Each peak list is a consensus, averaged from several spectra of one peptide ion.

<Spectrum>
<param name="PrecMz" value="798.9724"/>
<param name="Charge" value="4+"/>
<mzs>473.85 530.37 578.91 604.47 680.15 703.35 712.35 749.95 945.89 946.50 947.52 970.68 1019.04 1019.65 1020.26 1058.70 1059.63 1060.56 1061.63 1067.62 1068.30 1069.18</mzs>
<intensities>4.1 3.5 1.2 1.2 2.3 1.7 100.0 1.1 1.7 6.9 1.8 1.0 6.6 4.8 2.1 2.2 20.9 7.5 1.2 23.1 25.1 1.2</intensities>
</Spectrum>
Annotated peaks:
- y15++, 1019.04
- y15+++, 680.15
- y16++ +P, 1067.62
- y16+++, 712.35
- b6, 946.50
- b6++, 473.85
- b7 +L, 1059.63
- b7++, 530.37
- y16-H2O++, 1058.70
- b6 13C, 947.52
- b7 13C, 1060.56
Call: (itraq8)-GEIVQDLPPPFPLDLPMVLIK(itraq8)PR (fairly high, 90%)
Modified residues: an iTRAQ 8-plex tag on the N-terminus and an iTRAQ 8-plex tag on K21
Elemental formula: C136[13C]14H246N34[15N]2O37S
Matched intensity: 81%
Protein's organism: Arabidopsis thaliana
Residues the ladder does not order: G1-D6, P9-R23

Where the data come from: The sample was taken from Arabidopsis thaliana. Fragmentation | CID. MS2 resolution: low (0.5 m/z tolerance).